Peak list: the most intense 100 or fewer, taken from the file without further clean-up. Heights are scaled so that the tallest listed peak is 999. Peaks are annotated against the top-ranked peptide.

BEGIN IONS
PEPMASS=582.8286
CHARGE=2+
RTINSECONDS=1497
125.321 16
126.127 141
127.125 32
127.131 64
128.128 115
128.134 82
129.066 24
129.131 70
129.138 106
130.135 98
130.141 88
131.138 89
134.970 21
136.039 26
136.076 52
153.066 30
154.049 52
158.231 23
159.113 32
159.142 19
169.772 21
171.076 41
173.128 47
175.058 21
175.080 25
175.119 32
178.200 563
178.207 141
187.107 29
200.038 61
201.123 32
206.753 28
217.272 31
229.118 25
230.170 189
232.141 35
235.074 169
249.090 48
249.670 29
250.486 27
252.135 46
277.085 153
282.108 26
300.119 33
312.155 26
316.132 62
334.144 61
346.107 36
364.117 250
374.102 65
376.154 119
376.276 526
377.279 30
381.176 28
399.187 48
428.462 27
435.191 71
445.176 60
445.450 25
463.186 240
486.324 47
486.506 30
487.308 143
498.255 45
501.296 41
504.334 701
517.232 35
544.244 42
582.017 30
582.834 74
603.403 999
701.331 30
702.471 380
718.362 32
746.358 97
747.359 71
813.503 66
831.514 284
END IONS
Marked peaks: y1 +K[TMT6plex] 376.276 | y2 +Q 504.334 | y3 +V 603.403 | y4 +V 702.471 | y5 +E 831.514 | b2 +VS 187.107 | b3 +M[Oxidation] 334.144 | b4 +E 463.186 | y2-H2O 486.324 | y2-NH3 487.308 | y5-H2O 813.503 | b3-H2O 316.132 | b4-CH4SO 399.187 | b4-H2O 445.176 | b5-CH4SO 498.255 | b5-H2O 544.244 | a2 159.113 | a4 435.191 | int(EV-CO) 201.123 | int(EV) 229.118 | int(SM[Oxidation]) 235.074 | int(M[Oxidation]E-CO) 249.090 | int(M[Oxidation]E) 277.085 | int(SM[Oxidation]E-H2O) 346.107 | int(SM[Oxidation]E) 364.117 | int(M[Oxidation]EV) 376.154 | intact tag 230.170 | tag reporter 126.127 | tag reporter 127.125 | tag reporter 127.131 | tag reporter 128.128 | tag reporter 128.134 | tag reporter 129.131 | tag reporter 129.138 | tag reporter 130.135 | tag reporter 130.141 | tag reporter 131.138 | y1 M+1 377.279
Suggested sequence: VSM[Oxidation]EVVQK[TMT6plex]
P(correct): 99%
Modified residues: oxidation on M3 and a TMT 6/10/11-plex tag on K8; Elemental formula: C47[13C]4H90N11[15N]O16S; Monoisotopic mass: 1163.6423 Da; Precursor mass error: +0.3 ppm; Backbone bonds with an ion: 6 of 7; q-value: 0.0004; Organism: Mus musculus; Observed mass: 1163.643 Da

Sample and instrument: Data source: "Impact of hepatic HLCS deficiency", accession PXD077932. Taxon: Mus musculus. Conditions of this sample: run type: fraction series; material: liver; genotype: Hlcs floxed; time: 24 h fasted; tmt mix: eGFP-injected control and iCre-injected Hlcs liver knockout; fraction: 8. Peptides were produced with trypsin as the protease. Fragmentation was carried out by HCD, with Orbitrap Fusion Lumos as the instrument.